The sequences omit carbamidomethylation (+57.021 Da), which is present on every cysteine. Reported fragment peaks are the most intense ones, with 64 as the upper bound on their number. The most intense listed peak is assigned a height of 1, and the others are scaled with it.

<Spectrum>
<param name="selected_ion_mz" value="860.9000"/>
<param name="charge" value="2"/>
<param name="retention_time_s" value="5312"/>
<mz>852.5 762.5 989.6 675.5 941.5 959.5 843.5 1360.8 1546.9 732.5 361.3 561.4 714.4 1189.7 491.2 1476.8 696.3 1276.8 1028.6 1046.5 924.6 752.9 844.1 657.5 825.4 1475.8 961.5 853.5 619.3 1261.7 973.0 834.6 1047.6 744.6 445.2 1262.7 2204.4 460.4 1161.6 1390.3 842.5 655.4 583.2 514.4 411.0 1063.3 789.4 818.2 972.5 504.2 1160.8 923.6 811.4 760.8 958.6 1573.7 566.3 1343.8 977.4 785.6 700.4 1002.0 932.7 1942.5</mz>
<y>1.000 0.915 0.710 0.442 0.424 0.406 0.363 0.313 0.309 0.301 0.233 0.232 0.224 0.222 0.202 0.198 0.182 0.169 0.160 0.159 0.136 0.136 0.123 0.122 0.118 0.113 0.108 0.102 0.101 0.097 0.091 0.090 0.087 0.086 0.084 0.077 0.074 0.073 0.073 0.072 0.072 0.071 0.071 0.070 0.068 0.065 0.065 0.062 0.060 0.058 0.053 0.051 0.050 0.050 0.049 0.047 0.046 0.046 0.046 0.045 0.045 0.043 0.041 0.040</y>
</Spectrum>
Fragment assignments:
| m/z | ion |
|---|---|
| 361.3 | y3+ |
| 460.4 | y4+ |
| 561.4 | y5+ |
| 675.5 | y6+ |
| 762.5 | y7+ |
| 989.6 | y9+ |
| 1189.7 | y11+ |
| 1276.8 | y12+ |
| 752.9 | y14++ |
| 445.2 | b4+ |
| 619.3 | b6+ |
| 732.5 | b7+ |
| 959.5 | b9+ |
| 1046.5 | b10+ |
| 1160.8 | b11+ |
| 1261.7 | b12+ |
| 1360.8 | b13+ |
| 1475.8 | b14+ |
| 1546.9 | b15+ |
| 657.5 | y6-H2O+ |
| 972.5 | y9-NH3+ |
| 514.4 | b5-H2O+ |
| 714.4 | b7-H2O+ |
| 842.5 | b8-H2O+ |
| 843.5 | b8-NH3+ |
| 941.5 | b9-H2O+ |
| 1028.6 | b10-H2O+ |
| 1343.8 | b13-NH3+ |
| 504.2 | a5+ |
| 1047.6 | b10+ 13C |
| 1262.7 | b12+ 13C |
Proposed sequence: SEDLSSIQVSNTVDAR - 0.99
Mods: none | Elemental formula: C69H117N21O30 | Calculated mass: 1719.8275 Da | Precursor mass error: -24.4 ppm | Intensity explained: 65% | Cleavages seen: 12 of 15 | Protein: Sulfurtransferase TusA-like domain-containing protein (dnl_49540, A0A975BC05) | Protein's organism: Desulfonema limicola | Observed mass: 1719.785 Da | Order not shown by the fragments: S1-E2, D3-L4, Q8-V9

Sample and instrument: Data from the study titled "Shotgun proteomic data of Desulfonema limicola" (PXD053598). The biological material was derived from Desulfonema limicola str. Jadebusen. Proteogenomic study of substrate-dependent catabolic and regulatory networks in the sulfate-reducing family Desulfobacteraceae. This dataset covers shotgun proteomes (soluble fraction) of Desulfonema limicola grown anaerobically with different organic substrates, here butyrate and a fatty acid mix, in biological replicates. Sample conditions: strain: Jadebusen; material: cells; extract: whole-cell urea/thiourea lysate, tryptic in-solution digest (shotgun). Proteins were subjected to digestion with trypsin. Spectra were acquired on Bruker Daltonics amaZon series. Fragment m/z values are accurate only to about 0.5.